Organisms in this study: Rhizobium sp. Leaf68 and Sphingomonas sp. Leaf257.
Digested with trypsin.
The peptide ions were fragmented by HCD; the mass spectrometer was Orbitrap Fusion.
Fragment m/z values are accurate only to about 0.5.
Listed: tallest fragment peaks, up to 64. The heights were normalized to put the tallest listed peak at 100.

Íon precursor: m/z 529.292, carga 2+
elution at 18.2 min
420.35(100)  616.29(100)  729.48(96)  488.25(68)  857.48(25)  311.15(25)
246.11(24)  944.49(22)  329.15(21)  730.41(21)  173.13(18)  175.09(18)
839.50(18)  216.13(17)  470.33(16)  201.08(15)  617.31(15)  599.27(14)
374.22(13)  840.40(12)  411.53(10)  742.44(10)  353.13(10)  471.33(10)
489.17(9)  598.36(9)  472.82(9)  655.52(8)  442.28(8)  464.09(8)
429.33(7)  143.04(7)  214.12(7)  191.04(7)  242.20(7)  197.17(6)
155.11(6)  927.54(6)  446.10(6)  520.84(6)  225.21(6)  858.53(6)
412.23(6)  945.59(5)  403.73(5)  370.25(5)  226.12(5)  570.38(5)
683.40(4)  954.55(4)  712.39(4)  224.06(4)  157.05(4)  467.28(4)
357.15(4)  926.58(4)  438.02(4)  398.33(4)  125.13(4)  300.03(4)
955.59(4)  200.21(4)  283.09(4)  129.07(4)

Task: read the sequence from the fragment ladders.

Precursor m/z 529.292 at 2+ works out to 1056.569 Da neutral mass.

Reading from the C-terminal end, the y series starts at water plus a proton (19.018):
y1 175.09: +156.07 = R
y2 246.11: +71.02 = A
y3 374.22: +128.11 = K/Q
y4 488.25: +114.03 = N
y5 616.29: +128.04 = K/Q
y6 729.48: +113.19 = L/I
y7 857.48: +128.00 = K/Q
y8 944.49: +87.01 = S
What is left from the last y ion to MH+: 113.09 = L/I

b ladder from the N-terminus, baseline proton = 1.007:
b2 201.08: +200.07 = a gap (could be A + E, or L/I + S, or T + V, in either order)
b3 329.15: +128.07 = K/Q
b4 442.28: +113.13 = L/I
b5 570.38: +128.10 = K/Q

Match: LSQLQNQAR, calculated mass 1056.568 Da. The mass differences alone cannot distinguish L from I or K from Q.

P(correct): 99%
Peaks accounted for:
y1-H2O 157.05
a2 173.13
y1 175.09
b2 201.08
y2 246.11
b3-H2O 311.15
b3 329.15
y3-NH3 357.15
y3 374.22
y7++ 429.33
b4 442.28
y8++ 472.82
y4 488.25
y4 isotope 489.17
b5 570.38
y5-NH3 599.27
y5 616.29
y5 isotope 617.31
y6-NH3 712.39
y6 729.48
y6 isotope 730.41
y7 857.48
y7 isotope 858.53
y8-NH3 927.54
y8 944.49
y8 isotope 945.59